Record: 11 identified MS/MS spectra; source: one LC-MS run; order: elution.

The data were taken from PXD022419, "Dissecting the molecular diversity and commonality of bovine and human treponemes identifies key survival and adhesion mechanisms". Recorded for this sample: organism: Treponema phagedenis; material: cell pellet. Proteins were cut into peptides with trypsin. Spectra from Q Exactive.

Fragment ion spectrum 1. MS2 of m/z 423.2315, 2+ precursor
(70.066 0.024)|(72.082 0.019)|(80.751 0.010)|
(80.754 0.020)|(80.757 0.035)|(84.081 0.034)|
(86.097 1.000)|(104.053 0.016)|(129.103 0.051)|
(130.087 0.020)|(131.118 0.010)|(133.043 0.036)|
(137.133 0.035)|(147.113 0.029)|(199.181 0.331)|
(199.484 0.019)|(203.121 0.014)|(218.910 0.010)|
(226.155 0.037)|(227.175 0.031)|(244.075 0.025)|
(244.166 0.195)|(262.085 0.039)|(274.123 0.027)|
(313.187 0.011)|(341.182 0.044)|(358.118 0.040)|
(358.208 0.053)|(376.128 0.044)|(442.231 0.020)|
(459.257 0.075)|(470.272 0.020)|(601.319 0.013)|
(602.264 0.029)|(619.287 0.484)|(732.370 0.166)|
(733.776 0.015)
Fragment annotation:
70.066  immonium P
84.081  immonium K-NH3
86.097  immonium L/I
129.103  y1-H2O
130.087  y1-NH3
133.043  immonium C(cam)
147.113  y1
199.181  a2
226.155  y2-H2O
227.175  b2
244.075  int C(cam)T-H2O
244.166  y2
262.085  int C(cam)T
274.123  int IC(cam)
341.182  y3-NH3
358.118  int C(cam)TN-H2O
358.208  y3
376.128  int C(cam)TN
442.231  y4-NH3
459.257  y4
602.264  y5-NH3
619.287  y5
732.370  y6
Possible peptides:
1. IIC(cam)TNPK (99%)

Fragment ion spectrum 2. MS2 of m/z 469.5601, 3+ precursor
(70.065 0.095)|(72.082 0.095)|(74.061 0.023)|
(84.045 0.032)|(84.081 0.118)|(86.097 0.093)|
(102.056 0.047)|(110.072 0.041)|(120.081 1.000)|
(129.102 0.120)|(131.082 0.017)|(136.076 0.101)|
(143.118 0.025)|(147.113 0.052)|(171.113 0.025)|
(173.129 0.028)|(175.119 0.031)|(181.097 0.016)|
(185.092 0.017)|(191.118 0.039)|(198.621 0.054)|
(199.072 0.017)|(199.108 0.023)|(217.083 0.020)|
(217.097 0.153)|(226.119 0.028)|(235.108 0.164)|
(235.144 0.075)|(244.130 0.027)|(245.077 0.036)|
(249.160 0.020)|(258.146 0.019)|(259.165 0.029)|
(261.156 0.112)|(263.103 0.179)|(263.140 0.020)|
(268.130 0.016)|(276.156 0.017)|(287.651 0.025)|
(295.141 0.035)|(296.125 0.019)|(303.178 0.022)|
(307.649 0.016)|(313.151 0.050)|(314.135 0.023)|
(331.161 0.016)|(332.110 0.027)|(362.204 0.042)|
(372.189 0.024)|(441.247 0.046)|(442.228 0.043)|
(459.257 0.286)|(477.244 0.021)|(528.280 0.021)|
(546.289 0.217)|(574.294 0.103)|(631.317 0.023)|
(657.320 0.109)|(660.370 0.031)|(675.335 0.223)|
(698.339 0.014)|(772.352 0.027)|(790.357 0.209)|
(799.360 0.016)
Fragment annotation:
74.061  y1 2+
84.045  immonium E-H2O
84.081  immonium K-NH3
86.097  immonium L/I
102.056  immonium E
129.102  y1-H2O
147.113  y1
258.146  b2
276.156  y2
Possible peptides:
1. KESEGASAEELEK (90%)
Likely also present: FDESPTNK (2+), giving y2 261.156, b2 263.103, y3 362.204, y4 459.257, y5 546.289, y6 675.335, y7 790.357

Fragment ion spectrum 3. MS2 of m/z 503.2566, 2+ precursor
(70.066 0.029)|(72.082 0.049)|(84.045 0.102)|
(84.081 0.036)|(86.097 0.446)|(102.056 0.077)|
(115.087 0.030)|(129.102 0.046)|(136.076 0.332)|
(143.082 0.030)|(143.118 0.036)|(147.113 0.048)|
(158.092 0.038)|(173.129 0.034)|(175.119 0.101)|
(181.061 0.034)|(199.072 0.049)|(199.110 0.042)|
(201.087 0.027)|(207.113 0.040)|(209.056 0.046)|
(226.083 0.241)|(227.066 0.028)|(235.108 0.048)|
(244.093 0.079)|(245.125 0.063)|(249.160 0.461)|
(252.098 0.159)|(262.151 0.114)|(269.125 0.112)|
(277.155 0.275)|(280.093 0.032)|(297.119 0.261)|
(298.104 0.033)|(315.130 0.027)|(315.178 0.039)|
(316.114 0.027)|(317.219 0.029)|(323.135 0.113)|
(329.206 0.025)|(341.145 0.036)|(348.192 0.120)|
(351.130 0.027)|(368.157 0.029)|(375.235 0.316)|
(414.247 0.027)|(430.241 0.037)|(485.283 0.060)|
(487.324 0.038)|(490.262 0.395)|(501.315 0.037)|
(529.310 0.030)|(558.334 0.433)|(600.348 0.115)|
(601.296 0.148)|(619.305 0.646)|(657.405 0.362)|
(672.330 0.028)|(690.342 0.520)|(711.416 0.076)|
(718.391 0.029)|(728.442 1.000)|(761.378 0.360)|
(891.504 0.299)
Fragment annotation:
72.082  immonium V
84.045  immonium E-H2O
84.081  immonium K-NH3
102.056  a1
129.102  y1-H2O
147.113  y1
317.219  y3
487.324  y5
718.391  y7
Possible peptides:
1. EGTC(cam)AAVAVK (90%)
Likely also present: ENAAEDISR (2+), giving y1 175.119, b2 244.093, y2 262.151, b3 315.130, y3 375.235, y4 490.262, y5 619.305, y6 690.342, y7 761.378

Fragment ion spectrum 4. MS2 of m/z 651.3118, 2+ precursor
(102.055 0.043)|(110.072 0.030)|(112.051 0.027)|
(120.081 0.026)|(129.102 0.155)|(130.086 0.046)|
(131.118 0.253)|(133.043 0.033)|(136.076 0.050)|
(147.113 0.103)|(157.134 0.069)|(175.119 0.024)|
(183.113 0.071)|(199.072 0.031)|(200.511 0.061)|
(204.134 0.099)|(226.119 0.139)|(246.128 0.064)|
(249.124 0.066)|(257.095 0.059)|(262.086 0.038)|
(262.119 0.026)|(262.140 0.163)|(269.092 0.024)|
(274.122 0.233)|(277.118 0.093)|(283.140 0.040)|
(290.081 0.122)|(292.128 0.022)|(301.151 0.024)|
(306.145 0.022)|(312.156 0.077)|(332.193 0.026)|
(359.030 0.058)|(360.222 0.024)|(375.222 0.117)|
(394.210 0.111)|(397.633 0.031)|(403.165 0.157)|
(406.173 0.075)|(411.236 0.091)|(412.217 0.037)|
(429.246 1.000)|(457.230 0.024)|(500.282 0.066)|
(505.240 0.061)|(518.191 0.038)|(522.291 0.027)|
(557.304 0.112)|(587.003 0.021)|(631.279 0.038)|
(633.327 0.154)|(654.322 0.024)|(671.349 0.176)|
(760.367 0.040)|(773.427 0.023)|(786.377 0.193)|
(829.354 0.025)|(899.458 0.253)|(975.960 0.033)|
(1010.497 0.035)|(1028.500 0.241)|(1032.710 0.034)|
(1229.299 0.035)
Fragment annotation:
102.055  immonium E
129.102  y1-H2O
130.086  y1-NH3
133.043  immonium C(cam)
147.113  y1
204.134  y2
226.119  int PQ
246.128  a2
262.086  int C(cam)E-CO
274.122  b2
283.140  int PQG
290.081  int C(cam)E
332.193  y3
403.165  b3
411.236  y4-H2O
412.217  y4-NH3
429.246  y4
500.282  y5
518.191  int C(cam)ELD
557.304  y6
631.279  b5
654.322  y7-NH3
671.349  y7
786.377  y8
899.458  y9
1010.497  y10-H2O
1028.500  y10
Possible peptides:
1. LC(cam)ELDNGAPQGK (99%)

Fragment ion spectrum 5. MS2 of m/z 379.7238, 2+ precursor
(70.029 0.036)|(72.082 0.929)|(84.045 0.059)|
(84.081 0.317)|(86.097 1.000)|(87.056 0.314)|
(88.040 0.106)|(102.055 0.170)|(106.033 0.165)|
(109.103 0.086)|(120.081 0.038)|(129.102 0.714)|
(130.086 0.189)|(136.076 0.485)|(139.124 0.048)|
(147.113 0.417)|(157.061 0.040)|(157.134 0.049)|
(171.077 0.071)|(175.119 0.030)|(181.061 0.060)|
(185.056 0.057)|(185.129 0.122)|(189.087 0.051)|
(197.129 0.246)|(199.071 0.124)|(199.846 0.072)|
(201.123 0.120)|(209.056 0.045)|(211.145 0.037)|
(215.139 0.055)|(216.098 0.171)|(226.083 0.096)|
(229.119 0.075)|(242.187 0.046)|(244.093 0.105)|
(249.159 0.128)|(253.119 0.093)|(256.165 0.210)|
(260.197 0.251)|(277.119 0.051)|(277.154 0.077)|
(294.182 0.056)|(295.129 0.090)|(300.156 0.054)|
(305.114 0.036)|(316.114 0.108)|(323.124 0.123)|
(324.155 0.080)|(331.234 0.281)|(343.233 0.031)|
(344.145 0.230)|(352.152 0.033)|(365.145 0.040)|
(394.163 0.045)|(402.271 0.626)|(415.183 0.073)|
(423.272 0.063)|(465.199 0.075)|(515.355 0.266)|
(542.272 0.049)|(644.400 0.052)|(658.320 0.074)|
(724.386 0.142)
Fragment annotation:
84.045  immonium E-H2O
84.081  immonium K-NH3
86.097  immonium L/I
87.056  a1
102.055  immonium E
129.102  y1-H2O
130.086  y1-NH3
147.113  y1
216.098  a2
226.083  b2-H2O
242.187  y2-H2O
244.093  b2
256.165  int LAA
260.197  y2
331.234  y3
402.271  y4
515.355  y5
644.400  y6
Possible peptides:
1. NELAALK (99%)

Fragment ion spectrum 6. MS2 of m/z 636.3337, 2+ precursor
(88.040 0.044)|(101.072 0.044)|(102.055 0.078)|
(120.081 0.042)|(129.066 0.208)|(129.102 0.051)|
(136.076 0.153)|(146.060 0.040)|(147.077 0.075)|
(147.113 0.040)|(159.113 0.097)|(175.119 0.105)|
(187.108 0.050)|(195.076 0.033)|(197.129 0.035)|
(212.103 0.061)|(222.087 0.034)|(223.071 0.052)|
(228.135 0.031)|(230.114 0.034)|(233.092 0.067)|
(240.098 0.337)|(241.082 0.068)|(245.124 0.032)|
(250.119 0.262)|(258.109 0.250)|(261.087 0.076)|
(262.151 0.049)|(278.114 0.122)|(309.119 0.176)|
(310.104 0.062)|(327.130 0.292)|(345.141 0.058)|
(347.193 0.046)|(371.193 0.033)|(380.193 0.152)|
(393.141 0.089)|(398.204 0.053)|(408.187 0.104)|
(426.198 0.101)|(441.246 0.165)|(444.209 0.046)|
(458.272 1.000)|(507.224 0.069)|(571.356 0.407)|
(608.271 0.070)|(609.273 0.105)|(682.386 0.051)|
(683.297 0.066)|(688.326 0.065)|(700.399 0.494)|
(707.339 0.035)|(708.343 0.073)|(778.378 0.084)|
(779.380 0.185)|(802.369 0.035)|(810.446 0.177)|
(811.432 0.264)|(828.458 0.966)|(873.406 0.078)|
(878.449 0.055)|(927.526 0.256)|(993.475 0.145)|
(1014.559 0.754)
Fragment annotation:
102.055  immonium E
175.119  y1
688.326  y6
802.369  y7
873.406  y8
Possible peptides:
1. TAIIANPSEAER (90%)
Likely also present: NYDVAVTC(cam)AEK (2+), giving y1 147.113, b2 278.114, y3 347.193, b3 393.141, y4 507.224, y5 608.271, y6 707.339, y7 778.378

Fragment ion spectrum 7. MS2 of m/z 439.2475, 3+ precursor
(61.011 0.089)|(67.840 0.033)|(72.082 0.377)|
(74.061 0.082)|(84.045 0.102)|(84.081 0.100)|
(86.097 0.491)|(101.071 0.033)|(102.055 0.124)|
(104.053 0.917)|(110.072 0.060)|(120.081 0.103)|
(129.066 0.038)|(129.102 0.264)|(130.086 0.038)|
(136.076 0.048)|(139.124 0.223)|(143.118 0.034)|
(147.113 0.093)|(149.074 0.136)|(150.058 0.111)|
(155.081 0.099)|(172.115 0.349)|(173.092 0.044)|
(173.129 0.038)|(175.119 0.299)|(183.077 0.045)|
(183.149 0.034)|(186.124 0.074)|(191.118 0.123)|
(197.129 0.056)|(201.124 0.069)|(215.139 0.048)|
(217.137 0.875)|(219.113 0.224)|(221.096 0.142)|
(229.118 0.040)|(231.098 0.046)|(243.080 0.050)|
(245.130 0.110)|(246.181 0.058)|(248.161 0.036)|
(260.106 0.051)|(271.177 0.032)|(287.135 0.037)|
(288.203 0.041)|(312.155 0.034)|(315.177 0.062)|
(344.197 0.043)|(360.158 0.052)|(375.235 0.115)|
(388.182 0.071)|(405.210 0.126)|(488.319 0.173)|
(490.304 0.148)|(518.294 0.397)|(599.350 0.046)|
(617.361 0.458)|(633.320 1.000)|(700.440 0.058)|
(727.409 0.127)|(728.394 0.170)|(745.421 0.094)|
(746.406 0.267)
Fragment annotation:
72.082  immonium V
74.061  y1 2+
84.045  immonium E-H2O
84.081  immonium K-NH3
86.097  immonium L/I
102.055  a1
120.081  immonium F
129.102  y1-H2O
130.086  y1-NH3
147.113  y1
173.092  a2
183.077  b2-H2O
197.129  y3 2+
246.181  y2
405.210  b8-NH3 2+
490.304  y4
700.440  y6
Possible peptides:
1. EAETGKPLPFVK (90%)
Likely also present: MIDITER (2+), giving y1 175.119, b2 245.130, b3 360.158, y4 518.294, y5 633.320, y6 746.406

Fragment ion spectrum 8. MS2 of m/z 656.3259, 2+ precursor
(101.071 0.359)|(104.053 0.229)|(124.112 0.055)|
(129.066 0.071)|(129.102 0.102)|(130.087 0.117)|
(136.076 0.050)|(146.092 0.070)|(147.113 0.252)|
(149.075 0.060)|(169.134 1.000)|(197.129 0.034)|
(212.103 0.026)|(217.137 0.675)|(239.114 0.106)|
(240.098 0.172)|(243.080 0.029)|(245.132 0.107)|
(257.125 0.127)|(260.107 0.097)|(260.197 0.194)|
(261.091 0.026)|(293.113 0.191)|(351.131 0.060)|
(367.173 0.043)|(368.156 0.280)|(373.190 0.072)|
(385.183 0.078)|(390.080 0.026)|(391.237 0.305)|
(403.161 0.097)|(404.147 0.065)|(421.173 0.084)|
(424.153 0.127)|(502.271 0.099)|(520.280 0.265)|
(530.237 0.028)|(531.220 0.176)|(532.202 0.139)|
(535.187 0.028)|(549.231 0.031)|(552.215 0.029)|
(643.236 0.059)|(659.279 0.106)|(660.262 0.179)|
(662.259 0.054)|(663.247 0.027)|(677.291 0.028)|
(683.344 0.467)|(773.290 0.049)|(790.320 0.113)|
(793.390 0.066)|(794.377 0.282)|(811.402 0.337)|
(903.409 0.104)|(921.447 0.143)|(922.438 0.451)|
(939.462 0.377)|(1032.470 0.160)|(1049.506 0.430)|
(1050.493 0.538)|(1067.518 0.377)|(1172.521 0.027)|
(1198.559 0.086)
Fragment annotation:
101.071  immonium Q
104.053  immonium M
129.102  y1-H2O
130.087  y1-NH3
136.076  immonium Y
147.113  y1
217.137  a2
243.080  int EM-H2O
245.132  b2
257.125  int QQ
260.107  int MQ
260.197  y2
261.091  int EM
293.113  int YE
373.190  b3
385.183  int QQQ
391.237  y3
403.161  int QYE-H2O
421.173  int QYE
424.153  int YEM
502.271  y4-H2O
520.280  y4
549.231  int QQYE
552.215  int QYEM
683.344  y5
793.390  y6-H2O
794.377  y6-NH3
811.402  y6
903.409  b7-H2O
921.447  y7-H2O
922.438  y7-NH3
939.462  y7
1049.506  y8-H2O
1050.493  y8-NH3
1067.518  y8
1198.559  y9
Possible peptides:
1. LMQQQYEMLK (99%)

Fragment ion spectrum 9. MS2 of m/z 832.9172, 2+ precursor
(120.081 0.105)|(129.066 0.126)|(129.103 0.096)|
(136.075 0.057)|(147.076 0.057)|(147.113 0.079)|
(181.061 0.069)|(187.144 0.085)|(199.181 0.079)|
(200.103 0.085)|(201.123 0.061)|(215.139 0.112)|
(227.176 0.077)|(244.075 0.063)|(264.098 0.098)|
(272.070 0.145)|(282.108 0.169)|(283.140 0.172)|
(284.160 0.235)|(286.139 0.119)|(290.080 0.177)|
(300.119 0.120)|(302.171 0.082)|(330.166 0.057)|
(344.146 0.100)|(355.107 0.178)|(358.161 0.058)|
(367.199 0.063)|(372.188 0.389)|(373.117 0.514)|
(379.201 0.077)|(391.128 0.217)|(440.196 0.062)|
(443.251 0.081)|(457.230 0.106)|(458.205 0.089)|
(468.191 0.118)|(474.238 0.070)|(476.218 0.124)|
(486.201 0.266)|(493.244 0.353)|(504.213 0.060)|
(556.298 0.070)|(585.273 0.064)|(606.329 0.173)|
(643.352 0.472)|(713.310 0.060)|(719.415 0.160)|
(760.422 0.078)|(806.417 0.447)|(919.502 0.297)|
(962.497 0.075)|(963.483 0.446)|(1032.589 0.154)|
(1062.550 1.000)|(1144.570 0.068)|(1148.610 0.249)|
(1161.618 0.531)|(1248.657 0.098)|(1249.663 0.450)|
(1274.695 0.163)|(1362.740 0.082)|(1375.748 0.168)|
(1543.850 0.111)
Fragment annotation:
129.103  y1-H2O
147.113  y1
187.144  int TL-CO
199.181  int II-CO
215.139  int TL
227.176  int II
272.070  b2-H2O
290.080  b2
344.146  int VED
358.161  int EDI
373.117  b3-H2O
379.201  y3
391.128  b3
457.230  int VEDI
474.238  int C(cam)TLV
476.218  y4-NH3
486.201  b4-H2O
493.244  y4
504.213  b4
585.273  b5-H2O
606.329  y5
719.415  y6
963.483  y8
1062.550  y9
1161.618  y10
1274.695  y11
1375.748  y12
Possible peptides:
1. EC(cam)TLVVEDIINTMK (99%)

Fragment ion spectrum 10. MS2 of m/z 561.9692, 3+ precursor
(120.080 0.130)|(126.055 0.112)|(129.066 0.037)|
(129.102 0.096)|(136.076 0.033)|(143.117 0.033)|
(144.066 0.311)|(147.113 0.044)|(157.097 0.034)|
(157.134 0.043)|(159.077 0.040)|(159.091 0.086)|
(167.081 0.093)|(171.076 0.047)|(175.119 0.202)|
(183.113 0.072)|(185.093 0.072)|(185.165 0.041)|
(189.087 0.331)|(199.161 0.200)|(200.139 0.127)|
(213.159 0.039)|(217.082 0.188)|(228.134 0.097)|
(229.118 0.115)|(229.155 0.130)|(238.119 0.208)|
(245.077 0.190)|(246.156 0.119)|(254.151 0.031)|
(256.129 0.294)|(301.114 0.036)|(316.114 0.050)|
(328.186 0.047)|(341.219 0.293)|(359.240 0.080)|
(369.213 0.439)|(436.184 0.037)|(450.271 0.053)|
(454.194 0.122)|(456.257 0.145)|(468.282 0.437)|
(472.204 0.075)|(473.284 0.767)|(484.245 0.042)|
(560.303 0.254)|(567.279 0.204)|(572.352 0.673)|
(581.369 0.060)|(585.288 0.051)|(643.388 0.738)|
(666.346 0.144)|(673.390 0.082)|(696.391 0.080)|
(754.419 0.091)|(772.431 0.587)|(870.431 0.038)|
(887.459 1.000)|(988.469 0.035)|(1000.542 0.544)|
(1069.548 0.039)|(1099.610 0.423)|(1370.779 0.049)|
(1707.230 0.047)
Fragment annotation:
157.097  int PS-CO
159.077  int SA
167.081  int PS-H2O
175.119  y1
185.093  int PS
185.165  int IV-CO
189.087  a2
200.139  int NL-CO
213.159  int IV
217.082  b2
228.134  int NL
229.118  int ID
238.119  int PSA-H2O
245.077  int DE
246.156  y2
256.129  int PSA
316.114  int DEA
328.186  int VID
359.240  y3
369.213  int PSAI
454.194  b5-H2O
456.257  y4-NH3
468.282  int PSAIV
472.204  b5
473.284  y4
567.279  b6-H2O
572.352  y5
581.369  int PSAIVI
585.288  b6
643.388  y6
666.346  b7-H2O
754.419  y7-H2O
772.431  y7
870.431  y8-NH3
887.459  y8
1000.542  y9
1099.610  y10
Possible peptides:
1. DTPSAIVIDEAVNLAR (99%)

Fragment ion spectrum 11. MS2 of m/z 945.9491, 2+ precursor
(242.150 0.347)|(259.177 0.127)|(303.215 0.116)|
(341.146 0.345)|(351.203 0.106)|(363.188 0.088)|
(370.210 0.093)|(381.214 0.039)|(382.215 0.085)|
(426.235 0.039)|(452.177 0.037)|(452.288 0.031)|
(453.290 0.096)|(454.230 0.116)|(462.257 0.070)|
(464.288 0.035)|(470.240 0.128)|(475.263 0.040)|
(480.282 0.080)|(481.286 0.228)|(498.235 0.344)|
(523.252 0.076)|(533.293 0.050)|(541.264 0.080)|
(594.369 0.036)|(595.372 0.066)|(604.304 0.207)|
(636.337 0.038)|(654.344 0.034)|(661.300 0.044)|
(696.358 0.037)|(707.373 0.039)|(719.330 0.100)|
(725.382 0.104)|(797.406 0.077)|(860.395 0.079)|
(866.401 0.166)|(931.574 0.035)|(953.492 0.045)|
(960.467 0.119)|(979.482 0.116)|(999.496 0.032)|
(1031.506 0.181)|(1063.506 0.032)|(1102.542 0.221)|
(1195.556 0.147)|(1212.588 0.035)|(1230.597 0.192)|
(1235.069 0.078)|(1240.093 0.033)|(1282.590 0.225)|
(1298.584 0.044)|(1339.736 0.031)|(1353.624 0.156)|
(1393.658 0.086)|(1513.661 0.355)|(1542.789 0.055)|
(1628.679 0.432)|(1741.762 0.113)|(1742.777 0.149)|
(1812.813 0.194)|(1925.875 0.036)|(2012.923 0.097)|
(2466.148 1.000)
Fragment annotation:
363.188  y3
462.257  y4
470.240  a4
498.235  b4
533.293  y5
661.300  b5
696.358  y6
797.406  y7
860.395  b7
960.467  y8
1031.506  y9
1102.542  y10
1212.588  y11-H2O
1230.597  y11
1393.658  y12
Possible peptides:
1. (pyro)-QSLWYQAAYTYAVSEK (99%)